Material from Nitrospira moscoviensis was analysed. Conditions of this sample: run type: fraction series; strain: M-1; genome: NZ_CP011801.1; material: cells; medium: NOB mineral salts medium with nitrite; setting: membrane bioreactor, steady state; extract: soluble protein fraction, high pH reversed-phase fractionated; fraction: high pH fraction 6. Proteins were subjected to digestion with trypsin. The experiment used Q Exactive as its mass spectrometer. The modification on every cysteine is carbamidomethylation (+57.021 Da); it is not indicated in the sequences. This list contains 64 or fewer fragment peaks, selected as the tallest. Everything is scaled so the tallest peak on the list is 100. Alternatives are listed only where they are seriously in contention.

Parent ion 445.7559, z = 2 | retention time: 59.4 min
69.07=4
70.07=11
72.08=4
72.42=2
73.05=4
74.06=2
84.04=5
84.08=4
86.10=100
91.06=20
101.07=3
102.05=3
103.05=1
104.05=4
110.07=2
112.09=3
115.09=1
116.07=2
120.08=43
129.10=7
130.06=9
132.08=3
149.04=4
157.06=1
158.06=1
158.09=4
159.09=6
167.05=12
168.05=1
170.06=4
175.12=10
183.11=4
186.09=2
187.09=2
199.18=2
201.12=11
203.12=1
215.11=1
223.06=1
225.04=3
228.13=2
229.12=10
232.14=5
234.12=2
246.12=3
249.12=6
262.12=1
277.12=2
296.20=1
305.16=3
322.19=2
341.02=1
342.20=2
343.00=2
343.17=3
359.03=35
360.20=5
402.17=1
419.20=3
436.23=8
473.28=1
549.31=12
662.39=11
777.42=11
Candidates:
- IDIINFR (60%)
- LDIINFR (40%)
Mass alone cannot separate the I and L versions.
Precursor neutral mass: 889.497 Da
Ion assignments, assuming the first:
69.07=4 ?
70.07=11 ?
72.08=4 ?
72.42=2 ?
73.05=4 ?
74.06=2 ?
84.04=5 ?
84.08=4 ?
86.10=100 imm L/I
91.06=20 ?
101.07=3 ?
102.05=3 ?
103.05=1 ?
104.05=4 ?
110.07=2 ?
112.09=3 imm R-NH3
115.09=1 ?
116.07=2 ?
120.08=43 imm F
129.10=7 ?
130.06=9 ?
132.08=3 ?
149.04=4 ?
157.06=1 ?
158.06=1 ?
158.09=4 y1-NH3
159.09=6 ?
167.05=12 ?
168.05=1 ?
170.06=4 ?
175.12=10 y1
183.11=4 ?
186.09=2 ?
187.09=2 ?
199.18=2 ?
201.12=11 a2
203.12=1 ?
215.11=1 ?
223.06=1 ?
225.04=3 ?
228.13=2 int. IN
229.12=10 b2
232.14=5 ?
234.12=2 int. NF-CO
246.12=3 ?
249.12=6 ?
262.12=1 int. NF
277.12=2 ?
296.20=1 ?
305.16=3 y2-NH3
322.19=2 y2
341.02=1 ?
342.20=2 b3
343.00=2 ?
343.17=3 ?
359.03=35 ?
360.20=5 ?
402.17=1 ?
419.20=3 y3-NH3
436.23=8 y3
473.28=1 ?
549.31=12 y4
662.39=11 y5
777.42=11 y6